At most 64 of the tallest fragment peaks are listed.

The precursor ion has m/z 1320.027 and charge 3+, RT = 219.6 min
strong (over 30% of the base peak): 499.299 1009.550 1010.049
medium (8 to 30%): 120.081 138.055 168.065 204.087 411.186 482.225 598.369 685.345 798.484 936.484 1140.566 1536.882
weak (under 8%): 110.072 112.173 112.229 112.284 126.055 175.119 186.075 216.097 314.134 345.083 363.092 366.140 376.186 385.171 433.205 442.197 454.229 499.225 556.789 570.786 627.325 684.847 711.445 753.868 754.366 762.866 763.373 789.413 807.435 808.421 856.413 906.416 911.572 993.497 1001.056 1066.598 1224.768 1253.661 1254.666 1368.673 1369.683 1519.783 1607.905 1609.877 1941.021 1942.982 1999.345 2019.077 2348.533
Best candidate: [Carbamidomethyl]-GELLHSLEGFLDC[Carbamidomethyl]SLVLPPTDAPSEQALLSLVPVQR, probability 25%; else GELLH[Carbamidomethyl]SLEGFLDC[Carbamidomethyl]SLVLPPTDAPSEQALLSLVPVQR, probability 10%
What each peak is (top candidate): 175.119 y1, 499.299 y4, 598.369 y5, 711.445 y6, 798.484 y7, 911.572 y8, 1536.882 y14, 1607.905 y15, 1009.550 y19++, 807.435 b7, 936.484 b8, 993.497 b9, 1140.566 b10, 570.786 b10++, 1253.661 b11, 627.325 b11++, 1368.673 b12, 684.847 b12++, 789.413 b7-H2O, 216.097 a2, 314.134 internal PTD, 376.186 internal FLD, 385.171 internal PTDA, 411.186 internal PPTD, 433.205 internal GFLD, 482.225 internal PPTDA, 110.072 H immonium, 120.081 F immonium, 685.345 b12++ M+1, 1010.049 y19++ M+1, 1369.683 b12 M+1

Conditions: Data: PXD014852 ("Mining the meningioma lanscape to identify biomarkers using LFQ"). The sample analysed here came from Homo sapiens. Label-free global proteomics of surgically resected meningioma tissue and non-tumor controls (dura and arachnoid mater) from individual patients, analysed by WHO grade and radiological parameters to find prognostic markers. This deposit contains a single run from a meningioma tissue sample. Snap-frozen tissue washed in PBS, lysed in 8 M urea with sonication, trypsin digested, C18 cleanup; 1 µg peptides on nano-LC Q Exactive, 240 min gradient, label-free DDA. The protease here was trypsin. The mass spectrometer used was Q Exactive, with HCD as the fragmentation method.